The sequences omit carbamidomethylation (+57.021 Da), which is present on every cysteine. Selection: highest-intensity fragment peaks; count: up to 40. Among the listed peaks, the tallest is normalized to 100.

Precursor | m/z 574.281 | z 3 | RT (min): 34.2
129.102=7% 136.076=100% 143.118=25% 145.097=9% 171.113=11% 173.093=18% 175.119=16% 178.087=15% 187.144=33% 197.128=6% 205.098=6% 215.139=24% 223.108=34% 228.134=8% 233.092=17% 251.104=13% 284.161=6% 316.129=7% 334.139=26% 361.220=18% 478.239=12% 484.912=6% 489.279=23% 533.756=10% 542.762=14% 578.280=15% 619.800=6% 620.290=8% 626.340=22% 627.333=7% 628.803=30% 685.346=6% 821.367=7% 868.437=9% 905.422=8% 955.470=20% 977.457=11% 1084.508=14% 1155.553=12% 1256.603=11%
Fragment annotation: {"136.076": "imm(Y)", "145.097": "int. TA-CO", "173.093": "int. TA", "175.119": "y1", "187.144": "int. TL-CO", "197.128": "int. TL-H2O", "215.139": "int. TL", "223.108": "a2", "233.092": "b2-H2O", "251.104": "b2", "334.139": "b3-H2O", "361.220": "y3", "478.239": "y8++", "489.279": "y4", "533.756": "y9-H2O++", "542.762": "y9++", "578.280": "y10++", "619.800": "y11-H2O++", "620.290": "y11-NH3++", "626.340": "y5", "628.803": "y11++", "685.346": "y12++", "868.437": "y7", "955.470": "y8", "1084.508": "y9", "1155.553": "y10", "1256.603": "y11"}
Best hit: YSTLTAESNQHQSVR
Confidence in the match: high, 99%
Not ruled out: none
Theoretical neutral mass: 1719.8176 Da
Cleavages seen: 11 of 14
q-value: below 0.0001
Species: Caenorhabditis elegans
Order not shown by the fragments: Y1-S2, N9-Q10, S13-V14

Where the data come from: The study's record names Caenorhabditis elegans and Homo sapiens. The sample was digested using trypsin. Tandem mass spectra were obtained on Q Exactive HF by means of HCD fragmentation.